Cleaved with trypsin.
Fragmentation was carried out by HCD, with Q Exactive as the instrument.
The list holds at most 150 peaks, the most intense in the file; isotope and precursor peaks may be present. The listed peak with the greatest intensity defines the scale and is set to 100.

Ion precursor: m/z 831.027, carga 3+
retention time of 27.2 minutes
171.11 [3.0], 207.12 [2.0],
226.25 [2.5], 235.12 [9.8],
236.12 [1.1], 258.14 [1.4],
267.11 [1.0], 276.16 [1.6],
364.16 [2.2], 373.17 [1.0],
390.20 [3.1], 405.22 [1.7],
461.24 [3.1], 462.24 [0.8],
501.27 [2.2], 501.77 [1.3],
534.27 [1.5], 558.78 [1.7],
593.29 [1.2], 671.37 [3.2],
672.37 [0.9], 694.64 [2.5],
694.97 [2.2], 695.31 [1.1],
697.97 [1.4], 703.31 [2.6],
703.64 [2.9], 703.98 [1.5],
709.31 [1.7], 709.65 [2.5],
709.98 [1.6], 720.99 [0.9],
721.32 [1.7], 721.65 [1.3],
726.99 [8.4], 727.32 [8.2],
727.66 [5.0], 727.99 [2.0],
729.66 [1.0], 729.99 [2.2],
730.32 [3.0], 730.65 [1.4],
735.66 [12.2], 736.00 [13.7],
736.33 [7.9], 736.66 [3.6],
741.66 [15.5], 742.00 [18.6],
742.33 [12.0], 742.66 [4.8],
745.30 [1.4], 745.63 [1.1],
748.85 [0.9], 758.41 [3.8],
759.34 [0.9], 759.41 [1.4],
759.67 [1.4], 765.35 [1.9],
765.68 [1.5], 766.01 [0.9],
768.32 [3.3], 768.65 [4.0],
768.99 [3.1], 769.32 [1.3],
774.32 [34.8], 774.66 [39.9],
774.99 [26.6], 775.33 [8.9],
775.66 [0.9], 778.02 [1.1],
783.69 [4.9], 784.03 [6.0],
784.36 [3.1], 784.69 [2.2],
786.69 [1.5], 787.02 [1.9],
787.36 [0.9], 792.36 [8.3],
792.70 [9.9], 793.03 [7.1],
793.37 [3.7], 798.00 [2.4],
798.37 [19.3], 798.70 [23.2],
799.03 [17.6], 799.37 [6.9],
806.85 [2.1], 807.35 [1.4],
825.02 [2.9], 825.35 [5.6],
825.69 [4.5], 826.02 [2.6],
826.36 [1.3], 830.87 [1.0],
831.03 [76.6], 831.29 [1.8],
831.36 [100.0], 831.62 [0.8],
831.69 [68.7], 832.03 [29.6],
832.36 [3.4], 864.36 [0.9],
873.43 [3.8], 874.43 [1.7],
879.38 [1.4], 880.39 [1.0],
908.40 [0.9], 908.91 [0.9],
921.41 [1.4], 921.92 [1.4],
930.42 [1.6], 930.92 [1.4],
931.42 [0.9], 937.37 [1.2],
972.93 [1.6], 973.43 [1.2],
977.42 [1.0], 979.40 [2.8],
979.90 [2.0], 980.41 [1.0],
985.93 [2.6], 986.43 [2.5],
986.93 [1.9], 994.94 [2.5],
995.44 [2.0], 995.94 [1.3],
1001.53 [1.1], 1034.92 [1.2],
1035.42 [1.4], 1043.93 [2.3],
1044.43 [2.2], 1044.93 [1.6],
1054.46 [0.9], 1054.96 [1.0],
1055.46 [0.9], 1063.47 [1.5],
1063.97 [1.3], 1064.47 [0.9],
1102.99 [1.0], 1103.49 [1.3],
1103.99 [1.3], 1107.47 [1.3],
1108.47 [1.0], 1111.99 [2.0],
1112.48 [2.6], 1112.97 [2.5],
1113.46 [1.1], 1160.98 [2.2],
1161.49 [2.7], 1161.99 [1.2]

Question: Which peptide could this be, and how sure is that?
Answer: VAPHETEDNNTS(ph)DKDSPIANEK (confidence 98%)

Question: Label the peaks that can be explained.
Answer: y2 276.16; y3 390.20; y4 461.24; y6 671.37; y7 758.41; y8 873.43; y9 1001.53; y9 2+ 501.27; y10 2+ 558.78; y14 2+ 806.85; y15 2+ 864.36; y17 2+ 979.40; y18 2+ 1043.93; y20 2+ 1160.98; y20 3+ 774.32; y21 3+ 798.00; b2 171.11; b4 405.22; b5 534.27; b8 879.38; b10 1107.47; y2-H2O 258.14; y3-NH3 373.17; y11-H3PO4 2+ 593.29; y17-H3PO4 2+ 930.42; y18-H3PO4 2+ 994.94; y18-H2O 2+ 1034.92; y19-H3PO4 2+ 1063.47; y20-H3PO4 2+ 1111.99; parent-H3PO4 3+ 798.37; parent-H2O 3+ 825.02; parent-NH3 3+ 825.35; parent 3+ 831.03; int. PHE 364.16; y4 isotope 462.24; y9 2+ isotope 501.77; y6 isotope 672.37; y7 isotope 759.41; y20 3+ isotope 774.66; y20 3+ 2nd isotope 774.99; y20 3+ 3rd isotope 775.33; parent-H3PO4 3+ isotope 798.70; parent-H3PO4 3+ 2nd isotope 799.03; parent-H3PO4 3+ 3rd isotope 799.37; y14 2+ isotope 807.35; parent-NH3 3+ isotope 825.69; parent-NH3 3+ 2nd isotope 826.02; parent-NH3 3+ 3rd isotope 826.36; parent 3+ isotope 831.36; parent 3+ 2nd isotope 831.69; parent 3+ 3rd isotope 832.03; y8 isotope 874.43; b8 isotope 880.39; y17-H3PO4 2+ isotope 930.92; y17-H3PO4 2+ 2nd isotope 931.42; y17 2+ isotope 979.90; y17 2+ 2nd isotope 980.41; y18-H3PO4 2+ isotope 995.44; y18-H3PO4 2+ 2nd isotope 995.94; y18-H2O 2+ isotope 1035.42; y18 2+ isotope 1044.43; y18 2+ 2nd isotope 1044.93; y19-H3PO4 2+ isotope 1063.97; y19-H3PO4 2+ 2nd isotope 1064.47; y20 2+ isotope 1161.49; y20 2+ 2nd isotope 1161.99